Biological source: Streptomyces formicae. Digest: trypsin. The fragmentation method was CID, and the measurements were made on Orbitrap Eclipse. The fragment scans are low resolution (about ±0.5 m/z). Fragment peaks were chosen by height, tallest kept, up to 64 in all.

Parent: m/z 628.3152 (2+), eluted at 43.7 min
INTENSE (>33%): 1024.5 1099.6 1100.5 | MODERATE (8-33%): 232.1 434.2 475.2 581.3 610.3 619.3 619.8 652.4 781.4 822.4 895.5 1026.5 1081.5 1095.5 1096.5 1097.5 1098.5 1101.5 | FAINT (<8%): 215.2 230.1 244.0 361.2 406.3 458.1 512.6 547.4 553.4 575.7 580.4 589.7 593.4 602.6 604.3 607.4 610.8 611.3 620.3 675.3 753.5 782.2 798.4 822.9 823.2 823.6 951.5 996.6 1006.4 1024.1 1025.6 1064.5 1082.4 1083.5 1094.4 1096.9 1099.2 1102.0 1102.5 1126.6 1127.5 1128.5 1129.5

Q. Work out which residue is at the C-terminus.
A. Arginine [R].

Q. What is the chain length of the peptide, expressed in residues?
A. Residue count: 8.

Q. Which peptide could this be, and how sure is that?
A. (tmtpro)-EFAENEGR
Probability: 99%

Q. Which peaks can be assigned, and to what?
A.
b6: 1024.5
b4: 781.4
y7: 822.4
y4: 475.2
b1: 434.2
y2: 232.1
b3: 652.4
precursor-H2O²⁺: 619.3
b2: 581.3
b7: 1081.5
b5: 895.5
b7 M+1: 1082.4
y6: 675.3
b6 M+1: 1025.6
y4-NH3: 458.1
y2-NH3: 215.2
a1: 406.3
y5: 604.3
a6: 996.6
a2: 553.4
b4 M+1: 782.2
y3: 361.2

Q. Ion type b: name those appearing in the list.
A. b1, b2, b3, b4, b5, b6 and b7.

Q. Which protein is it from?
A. Radical SAM domain protein (KY5_6968c, A0A291QKE9), residues 102 to 109.

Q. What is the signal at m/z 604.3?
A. m/z 604.3 corresponds to y5, i.e. the last 5 residues (ENEGR), charge 1+.